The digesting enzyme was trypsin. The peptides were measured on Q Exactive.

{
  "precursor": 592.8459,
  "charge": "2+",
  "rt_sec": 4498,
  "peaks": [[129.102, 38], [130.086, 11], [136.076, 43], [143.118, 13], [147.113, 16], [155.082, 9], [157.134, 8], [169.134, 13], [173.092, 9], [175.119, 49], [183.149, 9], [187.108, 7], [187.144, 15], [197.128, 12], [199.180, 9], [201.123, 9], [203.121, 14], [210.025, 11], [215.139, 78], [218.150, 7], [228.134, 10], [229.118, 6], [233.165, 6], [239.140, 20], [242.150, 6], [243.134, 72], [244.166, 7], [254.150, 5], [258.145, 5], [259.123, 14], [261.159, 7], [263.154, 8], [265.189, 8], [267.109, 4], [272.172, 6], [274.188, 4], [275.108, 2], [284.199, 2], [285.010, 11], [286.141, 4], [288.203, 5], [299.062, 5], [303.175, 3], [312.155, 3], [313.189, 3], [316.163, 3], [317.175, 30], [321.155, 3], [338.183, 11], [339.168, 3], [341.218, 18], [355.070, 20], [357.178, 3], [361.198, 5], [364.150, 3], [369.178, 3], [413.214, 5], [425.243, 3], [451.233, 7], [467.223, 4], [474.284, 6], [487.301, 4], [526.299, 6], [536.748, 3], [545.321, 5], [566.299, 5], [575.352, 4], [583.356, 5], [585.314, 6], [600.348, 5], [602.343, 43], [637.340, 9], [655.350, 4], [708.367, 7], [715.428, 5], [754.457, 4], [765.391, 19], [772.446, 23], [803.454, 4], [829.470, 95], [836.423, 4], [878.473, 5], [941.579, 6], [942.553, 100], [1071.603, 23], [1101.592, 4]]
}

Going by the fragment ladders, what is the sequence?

The neutral mass of the precursor (m/z 592.8459, 2+) is 1183.677 Da.

y series from the C-terminal end, starting value H2O + H+ (19.018):
y1 175.119: +156.101 = R
y2 361.198: +186.079 = W
y3 474.284: +113.086 = L/I
y4 545.321: +71.037 = A
y5 602.343: +57.022 = G
y6 715.428: +113.085 = L/I
y7 772.446: +57.018 = G
y8 829.470: +57.024 = G
y9 942.553: +113.083 = L/I
y10 1071.603: +129.050 = E
Delta (MH+ - last y): 113.08 = L/I

b fragments, read from the N-terminus, starting with one proton (1.007):
b2 243.134: +242.127 = a mass that would fit E + L/I, or K + N
b ion 583.356: +340.222 = residues left unassigned

The matched sequence, IELGGLGALWR, has a theoretical mass of 1183.671 Da. The ladders do not distinguish L from I.

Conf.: firm, 99%
Interpreted peaks: 942.55 (y9) | 829.47 (y8) | 215.14 (a2) | 243.13 (b2) | 175.12 (y1) | 602.34 (y5) | 1071.60 (y10) | 772.45 (y7) | 341.22 (internal-LGGL) | 228.13 (internal-LGG) | 585.31 (y5-NH3) | 242.15 (internal-LGA) | 474.28 (y3) | 715.43 (y6) | 545.32 (y4) | 361.20 (y2) | 583.36 (b6) | 357.18 (internal-ELGG)